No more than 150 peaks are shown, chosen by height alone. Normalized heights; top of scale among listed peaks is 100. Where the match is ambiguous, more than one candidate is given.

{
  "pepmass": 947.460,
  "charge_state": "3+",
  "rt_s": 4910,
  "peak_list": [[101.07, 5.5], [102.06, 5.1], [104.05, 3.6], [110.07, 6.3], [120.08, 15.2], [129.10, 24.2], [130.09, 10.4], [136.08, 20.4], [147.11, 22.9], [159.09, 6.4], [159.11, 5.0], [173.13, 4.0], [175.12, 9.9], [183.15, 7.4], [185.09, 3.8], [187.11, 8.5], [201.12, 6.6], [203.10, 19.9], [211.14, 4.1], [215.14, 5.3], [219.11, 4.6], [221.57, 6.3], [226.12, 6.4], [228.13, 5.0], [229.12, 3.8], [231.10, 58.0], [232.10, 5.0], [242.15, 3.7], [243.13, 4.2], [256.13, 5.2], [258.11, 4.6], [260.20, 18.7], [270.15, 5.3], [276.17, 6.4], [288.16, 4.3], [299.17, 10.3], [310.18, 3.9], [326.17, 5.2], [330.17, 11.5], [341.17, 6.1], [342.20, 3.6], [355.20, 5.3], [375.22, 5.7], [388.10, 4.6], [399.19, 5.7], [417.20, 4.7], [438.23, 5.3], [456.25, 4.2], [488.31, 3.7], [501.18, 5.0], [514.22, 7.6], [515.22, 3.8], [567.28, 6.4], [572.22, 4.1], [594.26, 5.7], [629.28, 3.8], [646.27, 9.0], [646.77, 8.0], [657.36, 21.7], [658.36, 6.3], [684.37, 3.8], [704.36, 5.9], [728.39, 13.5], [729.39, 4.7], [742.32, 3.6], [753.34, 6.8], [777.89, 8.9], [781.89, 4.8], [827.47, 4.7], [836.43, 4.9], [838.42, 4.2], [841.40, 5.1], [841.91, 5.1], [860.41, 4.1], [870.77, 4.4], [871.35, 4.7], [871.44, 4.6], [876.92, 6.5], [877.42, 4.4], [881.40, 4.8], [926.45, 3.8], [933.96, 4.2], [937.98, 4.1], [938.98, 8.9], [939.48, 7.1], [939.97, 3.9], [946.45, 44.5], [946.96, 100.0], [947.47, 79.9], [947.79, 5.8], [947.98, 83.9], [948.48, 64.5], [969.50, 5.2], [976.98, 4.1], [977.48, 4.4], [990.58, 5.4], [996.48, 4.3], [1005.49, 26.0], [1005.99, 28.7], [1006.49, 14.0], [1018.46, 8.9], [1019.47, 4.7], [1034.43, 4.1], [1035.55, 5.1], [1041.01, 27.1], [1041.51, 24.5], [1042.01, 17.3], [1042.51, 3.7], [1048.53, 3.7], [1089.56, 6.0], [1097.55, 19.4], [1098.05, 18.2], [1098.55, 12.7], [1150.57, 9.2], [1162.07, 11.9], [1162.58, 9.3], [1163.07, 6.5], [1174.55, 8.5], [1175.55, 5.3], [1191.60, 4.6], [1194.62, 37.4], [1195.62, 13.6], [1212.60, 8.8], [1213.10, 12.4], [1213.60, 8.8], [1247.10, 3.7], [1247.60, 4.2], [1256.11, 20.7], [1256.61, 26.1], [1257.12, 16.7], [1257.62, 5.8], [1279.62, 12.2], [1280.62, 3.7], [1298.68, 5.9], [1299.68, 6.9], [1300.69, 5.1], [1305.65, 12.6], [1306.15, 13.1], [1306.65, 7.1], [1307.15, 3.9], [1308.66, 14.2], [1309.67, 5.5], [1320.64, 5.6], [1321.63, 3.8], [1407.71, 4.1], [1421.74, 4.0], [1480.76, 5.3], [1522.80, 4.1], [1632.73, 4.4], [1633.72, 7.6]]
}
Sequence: TEVSTELAGTVAHELQGVHQGEFGSEK, secure
Modifications: none | Share of listed intensity explained: 46% | Precursor neutral mass: 2839.358 Da
Annotated peaks:
147.11  y1
567.28  y5
753.34  y7
881.40  y8
1018.46  y9
1174.55  y11
841.40  y15(2+)
876.92  y16(2+)
926.45  y17(2+)
976.98  y18(2+)
1005.49  y19(2+)
1041.01  y20(2+)
1097.55  y21(2+)
1162.07  y22(2+)
1212.60  y23(2+)
1256.11  y24(2+)
1305.65  y25(2+)
870.77  y25(3+)
231.10  b2
330.17  b3
417.20  b4
129.10  y1-H2O
130.09  y1-NH3
996.48  y19-H2O(2+)
1247.10  y24-H2O(2+)
399.19  b4-H2O
629.28  b6-H2O
203.10  a2
947.47  parent(3+)
242.15  internal LAG
270.15  internal VST-H2O
288.16  internal VST
299.17  internal LQG
101.07  imm. Q
102.06  imm. E
110.07  imm. H
120.08  imm. F
232.10  b2 isotope
841.91  y15(2+) isotope
877.42  y16(2+) isotope
947.79  parent(3+) isotope
977.48  y18(2+) isotope
1005.99  y19(2+) isotope
1006.49  y19(2+) 2nd isotope
1019.47  y9 isotope
1041.51  y20(2+) isotope
1042.01  y20(2+) 2nd isotope
1042.51  y20(2+) 3rd isotope
1098.05  y21(2+) isotope
1098.55  y21(2+) 2nd isotope
1175.55  y11 isotope
1213.10  y23(2+) isotope
1213.60  y23(2+) 2nd isotope
1247.60  y24-H2O(2+) isotope
1256.61  y24(2+) isotope
1257.12  y24(2+) 2nd isotope
1257.62  y24(2+) 3rd isotope
1306.15  y25(2+) isotope
1306.65  y25(2+) 2nd isotope
1307.15  y25(2+) 3rd isotope

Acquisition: The sample was prepared from Homo sapiens. Sample conditions: material: bladder tissue; method: LC-MS/MS, Q Exactive HF. Protease for the digest: trypsin. Fragmentation mode: HCD.